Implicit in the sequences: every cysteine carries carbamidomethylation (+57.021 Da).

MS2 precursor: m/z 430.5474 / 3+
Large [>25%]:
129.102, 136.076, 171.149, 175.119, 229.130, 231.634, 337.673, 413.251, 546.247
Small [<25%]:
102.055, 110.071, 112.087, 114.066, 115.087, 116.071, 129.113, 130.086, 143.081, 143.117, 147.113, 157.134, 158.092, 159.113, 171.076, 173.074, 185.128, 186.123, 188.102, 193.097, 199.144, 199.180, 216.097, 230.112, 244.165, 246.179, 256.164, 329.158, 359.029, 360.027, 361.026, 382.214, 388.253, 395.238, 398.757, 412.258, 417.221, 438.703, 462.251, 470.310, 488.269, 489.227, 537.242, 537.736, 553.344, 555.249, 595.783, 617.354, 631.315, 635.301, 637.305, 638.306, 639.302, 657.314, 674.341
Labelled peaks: y1 +R (175.119) | y3^2 +MR (231.634) | y5 +PD (674.341) | y5^2 (337.673) | y7^2 +SD (438.703) | y8^2 +T (489.227) | y9^2 +N (546.247) | y10^2 +V (595.783) | b2 +VV (199.144) | y1-NH3 (158.092) | y5-NH3 (657.314) | y5-NH3^2 (329.158) | y9-H2O^2 (537.242) | y9-NH3^2 (537.736) | a2 (171.149) | int(NT-CO) (188.102) | int(NT) (216.097) | imm(R-NH3) (112.087) | imm(R) (129.113)
Suggested sequence: VVNTSDPDMRR
Probability: 0.99
Modified residues: none
Calculated mass: 1288.6194 Da
Mass error: +0.8 ppm
Matched intensity: 48%
Bonds covered: 7 of 10
Protein: Endoplasmic reticulum membrane protein complex subunit 7 (Emc7, Q9EP72)
Protein positions: 181-191
Organism: Mus musculus
Stretches of unproven order: S5-D6, P7-D8, M9-R10

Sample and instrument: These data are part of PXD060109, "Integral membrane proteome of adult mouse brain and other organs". Species: Mus musculus. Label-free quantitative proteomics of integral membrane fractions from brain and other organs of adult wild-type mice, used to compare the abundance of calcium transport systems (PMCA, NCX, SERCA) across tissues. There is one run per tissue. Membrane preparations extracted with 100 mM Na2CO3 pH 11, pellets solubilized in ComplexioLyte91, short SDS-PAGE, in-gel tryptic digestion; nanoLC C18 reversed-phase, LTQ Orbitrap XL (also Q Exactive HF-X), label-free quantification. Digestion enzyme: trypsin.